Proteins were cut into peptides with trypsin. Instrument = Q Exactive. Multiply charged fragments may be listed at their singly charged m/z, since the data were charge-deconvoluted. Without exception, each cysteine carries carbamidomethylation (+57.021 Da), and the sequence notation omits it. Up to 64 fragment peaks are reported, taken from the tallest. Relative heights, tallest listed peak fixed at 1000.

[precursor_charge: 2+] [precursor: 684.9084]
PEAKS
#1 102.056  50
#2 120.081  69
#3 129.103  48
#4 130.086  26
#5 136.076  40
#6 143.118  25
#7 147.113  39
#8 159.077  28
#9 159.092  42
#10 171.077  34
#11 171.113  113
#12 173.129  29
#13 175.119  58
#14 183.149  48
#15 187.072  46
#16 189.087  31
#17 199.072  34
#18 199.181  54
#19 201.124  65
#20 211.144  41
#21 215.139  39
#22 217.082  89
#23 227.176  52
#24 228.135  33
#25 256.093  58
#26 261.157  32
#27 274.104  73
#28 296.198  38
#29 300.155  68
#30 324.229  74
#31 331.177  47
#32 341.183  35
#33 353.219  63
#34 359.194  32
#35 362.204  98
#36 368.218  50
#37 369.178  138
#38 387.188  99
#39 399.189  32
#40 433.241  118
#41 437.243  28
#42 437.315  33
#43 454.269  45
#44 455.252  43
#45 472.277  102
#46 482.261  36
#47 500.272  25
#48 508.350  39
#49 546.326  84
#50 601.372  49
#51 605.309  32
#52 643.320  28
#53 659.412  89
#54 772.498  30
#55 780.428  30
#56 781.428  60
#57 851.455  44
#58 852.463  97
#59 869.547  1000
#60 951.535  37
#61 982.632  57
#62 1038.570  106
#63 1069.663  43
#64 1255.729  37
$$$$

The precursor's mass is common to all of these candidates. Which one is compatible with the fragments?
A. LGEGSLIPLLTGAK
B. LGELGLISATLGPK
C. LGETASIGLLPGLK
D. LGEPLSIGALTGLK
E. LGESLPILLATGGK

Best fit: E
Ion matches (b and y): 5 for A, 5 for B, 5 for C, 8 for D and 15 for E.

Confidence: high
Identified fragments: 102.056 [immonium E] | 129.103 [y1-H2O] | 130.086 [y1-NH3] | 143.118 [a2] | 147.113 [y1] | 159.077 [int(TG)] | 171.113 [b2] | 173.129 [int(SL-CO)] | 183.149 [int(LP-CO)] | 187.072 [int(GE)] | 189.087 [int(ES-CO)] | 199.072 [int(ES-H2O)] | 199.181 [int(IL-CO)] | 201.124 [int(SL)] | 211.144 [int(LP)] | 217.082 [int(ES)] | 227.176 [int(IL)] | 256.093 [int(GES-H2O)] | 261.157 [y3] | 274.104 [int(GES)] | 300.155 [b3] | 324.229 [int(LPI)] | 359.194 [a4] | 362.204 [y4] | 369.178 [b4-H2O] | 387.188 [b4] | 433.241 [y5] | 437.315 [int(LPIL)] | 472.277 [a5] | 482.261 [b5-H2O] | 500.272 [b5] | 508.350 [int(PILLA)] | 546.326 [y6] | 659.412 [y7] | 772.498 [y8] | 869.547 [y9] | 982.632 [y10] | 1069.663 [y11] | 1255.729 [y13]